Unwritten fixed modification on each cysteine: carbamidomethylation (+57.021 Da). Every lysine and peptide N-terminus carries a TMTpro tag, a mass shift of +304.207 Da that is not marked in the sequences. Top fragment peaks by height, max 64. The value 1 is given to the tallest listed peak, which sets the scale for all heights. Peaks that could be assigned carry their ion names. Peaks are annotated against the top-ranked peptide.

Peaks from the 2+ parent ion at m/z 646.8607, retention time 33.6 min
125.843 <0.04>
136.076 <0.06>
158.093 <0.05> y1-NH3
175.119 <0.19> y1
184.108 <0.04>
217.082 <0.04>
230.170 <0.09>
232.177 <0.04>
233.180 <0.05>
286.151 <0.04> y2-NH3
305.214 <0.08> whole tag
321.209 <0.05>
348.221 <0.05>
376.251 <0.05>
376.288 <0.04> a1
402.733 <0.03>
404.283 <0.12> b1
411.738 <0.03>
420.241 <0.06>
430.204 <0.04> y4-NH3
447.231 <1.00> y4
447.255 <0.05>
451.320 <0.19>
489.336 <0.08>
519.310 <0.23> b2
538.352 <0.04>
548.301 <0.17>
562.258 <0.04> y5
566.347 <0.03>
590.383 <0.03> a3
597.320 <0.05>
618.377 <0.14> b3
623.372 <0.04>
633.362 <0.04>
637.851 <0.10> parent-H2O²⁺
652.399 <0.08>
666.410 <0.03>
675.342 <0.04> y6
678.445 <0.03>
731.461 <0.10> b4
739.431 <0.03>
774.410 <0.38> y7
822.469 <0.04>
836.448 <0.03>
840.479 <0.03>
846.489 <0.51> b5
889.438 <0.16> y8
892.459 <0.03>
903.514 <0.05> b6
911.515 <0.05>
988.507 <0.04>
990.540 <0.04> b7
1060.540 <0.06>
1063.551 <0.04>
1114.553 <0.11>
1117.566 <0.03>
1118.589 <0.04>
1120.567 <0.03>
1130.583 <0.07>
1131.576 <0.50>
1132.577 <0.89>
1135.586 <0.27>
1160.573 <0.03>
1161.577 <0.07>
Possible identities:
1. VDVIDGSQR [99%]
Modified residues: only the fixed ones
Chemical formula: C48[13C]7H94N14[15N]2O19
Intensity explained: 47%
Bonds covered: 8 of 8
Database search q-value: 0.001
Residues whose order the peaks leave open: none

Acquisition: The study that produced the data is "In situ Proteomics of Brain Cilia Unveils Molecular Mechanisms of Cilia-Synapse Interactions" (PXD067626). In terms of species, the sample is from Mus musculus. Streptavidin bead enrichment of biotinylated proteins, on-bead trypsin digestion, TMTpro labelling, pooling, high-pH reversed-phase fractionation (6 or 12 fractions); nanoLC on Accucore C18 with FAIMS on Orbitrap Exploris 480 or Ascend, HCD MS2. Sample details: extract: streptavidin-enriched biotinylated proteins; fraction: fraction 3. Cleavage enzyme: trypsin. Fragmentation by HCD.